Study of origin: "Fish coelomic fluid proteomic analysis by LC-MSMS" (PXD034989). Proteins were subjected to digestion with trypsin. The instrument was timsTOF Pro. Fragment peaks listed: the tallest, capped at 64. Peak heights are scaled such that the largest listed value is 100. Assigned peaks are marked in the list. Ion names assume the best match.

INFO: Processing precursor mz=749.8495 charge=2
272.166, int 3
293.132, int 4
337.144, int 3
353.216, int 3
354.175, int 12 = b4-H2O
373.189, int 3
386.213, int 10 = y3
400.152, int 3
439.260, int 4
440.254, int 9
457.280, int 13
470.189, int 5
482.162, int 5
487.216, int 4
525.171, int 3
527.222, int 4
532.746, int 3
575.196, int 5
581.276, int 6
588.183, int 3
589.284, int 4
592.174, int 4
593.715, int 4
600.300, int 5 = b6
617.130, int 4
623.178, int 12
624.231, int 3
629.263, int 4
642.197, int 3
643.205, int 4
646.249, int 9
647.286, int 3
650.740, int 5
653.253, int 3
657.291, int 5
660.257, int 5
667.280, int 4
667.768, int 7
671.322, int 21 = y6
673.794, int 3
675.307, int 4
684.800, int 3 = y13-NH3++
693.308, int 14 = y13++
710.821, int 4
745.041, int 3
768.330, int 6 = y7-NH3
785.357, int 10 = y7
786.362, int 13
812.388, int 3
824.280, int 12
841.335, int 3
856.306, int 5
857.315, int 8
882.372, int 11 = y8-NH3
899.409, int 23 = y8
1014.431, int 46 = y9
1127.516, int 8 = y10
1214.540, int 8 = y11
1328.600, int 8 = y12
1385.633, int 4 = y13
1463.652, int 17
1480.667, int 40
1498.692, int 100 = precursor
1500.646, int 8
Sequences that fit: {"IGNSLDNNGNNNPR": "99%"}
Error: -5.1 ppm
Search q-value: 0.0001
Observed mass: 1497.684 Da